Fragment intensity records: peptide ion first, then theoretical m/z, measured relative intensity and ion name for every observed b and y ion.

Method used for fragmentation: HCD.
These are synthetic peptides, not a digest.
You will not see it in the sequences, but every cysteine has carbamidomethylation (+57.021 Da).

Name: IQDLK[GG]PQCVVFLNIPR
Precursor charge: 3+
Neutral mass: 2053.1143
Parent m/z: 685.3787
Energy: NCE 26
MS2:
759.451:1.000 "y6"
858.520:0.750 "y7"
671.869:0.670 "y11(2+)"
712.399:0.390 "b5"
612.383:0.380 "y5"
242.150:0.360 "b2"
499.299:0.360 "y4"
906.993:0.310 "y14(2+)"
1342.730:0.280 "y11"
792.938:0.250 "y12(2+)"
357.177:0.230 "b3"
598.808:0.200 "b9(2+)"
272.172:0.190 "y2"
957.588:0.180 "y8"
1117.619:0.130 "y9"
470.261:0.120 "b4"
549.274:0.120 "b8(2+)"
648.342:0.090 "b10(2+)"
849.480:0.070 "y13(2+)"
971.022:0.070 "y15(2+)"
385.256:0.060 "y3"
1196.609:0.060 "b9"
380.229:0.050 "y6(2+)"
469.259:0.050 "b7(2+)"
937.510:0.050 "b7"
721.877:0.040 "b11(2+)"
429.763:0.030 "y7(2+)"
559.313:0.030 "y9(2+)"
623.342:0.030 "y10(2+)"
1097.541:0.030 "b8"
175.119:0.020 "y1"
1295.678:0.020 "b10"
306.695:0.010 "y5(2+)"
778.419:0.010 "b12(2+)"
809.452:0.010 "b6"
835.440:0.010 "b13(2+)"
891.982:0.010 "b14(2+)"
1245.677:0.010 "y10"
END

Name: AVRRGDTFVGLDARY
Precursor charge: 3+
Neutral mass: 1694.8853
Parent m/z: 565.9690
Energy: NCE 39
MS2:
328.185:1.000 "b6(2+)"
409.219:0.840 "y3"
644.344:0.740 "b12(2+)"
694.352:0.370 "y6"
530.288:0.200 "b10(2+)"
793.420:0.130 "y7"
524.246:0.100 "y4"
452.243:0.090 "b8(2+)"
586.830:0.080 "b11(2+)"
1041.536:0.080 "y9"
378.709:0.070 "b7(2+)"
171.113:0.050 "b2"
182.081:0.050 "y1"
501.778:0.050 "b9(2+)"
637.330:0.040 "y5"
242.161:0.030 "b4(2+)"
338.182:0.030 "y2"
679.862:0.030 "b13(2+)"
940.489:0.030 "y8"
327.214:0.020 "b3"
347.680:0.020 "y6(2+)"
655.363:0.020 "b6"
270.672:0.010 "b5(2+)"
483.315:0.010 "b4"
1059.569:0.010 "b10"
END

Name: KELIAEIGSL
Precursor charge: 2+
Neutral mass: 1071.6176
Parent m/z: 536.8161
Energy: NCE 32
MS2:
684.393:1.000 "b6"
132.102:0.900 "y1"
219.134:0.790 "y2"
258.145:0.730 "b2"
371.229:0.390 "b3"
484.313:0.320 "b4"
797.477:0.320 "b7"
854.498:0.310 "b8"
276.155:0.220 "y3"
555.350:0.210 "b5"
941.530:0.170 "b9"
389.239:0.150 "y4"
342.700:0.050 "b6(2+)"
589.319:0.040 "y6"
427.753:0.020 "b8(2+)"
471.269:0.020 "b9(2+)"
518.282:0.020 "y5"
END

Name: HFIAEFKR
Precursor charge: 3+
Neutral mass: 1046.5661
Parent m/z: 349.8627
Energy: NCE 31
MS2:
285.135:1.000 "b2"
175.119:0.950 "y1"
303.214:0.870 "y2"
450.282:0.800 "y3"
398.219:0.780 "b3"
650.362:0.660 "y5"
225.645:0.520 "y3(2+)"
469.256:0.420 "b4"
579.325:0.380 "y4"
325.685:0.110 "y5(2+)"
598.298:0.110 "b5"
382.227:0.070 "y6(2+)"
763.446:0.060 "y6"
455.761:0.030 "y7(2+)"
END

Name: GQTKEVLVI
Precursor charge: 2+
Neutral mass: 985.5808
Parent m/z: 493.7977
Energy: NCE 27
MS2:
756.425:1.000 "b7"
132.102:0.450 "y1"
855.493:0.390 "b8"
643.341:0.350 "b6"
231.170:0.270 "y2"
186.087:0.060 "b2"
544.273:0.060 "b5"
378.716:0.050 "b7(2+)"
801.508:0.050 "y7"
287.135:0.020 "b3"
322.174:0.020 "b6(2+)"
700.460:0.020 "y6"
415.230:0.010 "b4"
428.250:0.010 "b8(2+)"
END

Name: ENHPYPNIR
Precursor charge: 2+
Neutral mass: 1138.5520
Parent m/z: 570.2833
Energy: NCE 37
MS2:
759.415:1.000 "y6"
499.299:0.210 "y4"
662.362:0.110 "y5"
175.119:0.090 "y1"
381.152:0.090 "b3"
448.741:0.030 "y7(2+)"
288.203:0.020 "y2"
896.474:0.020 "y7"
END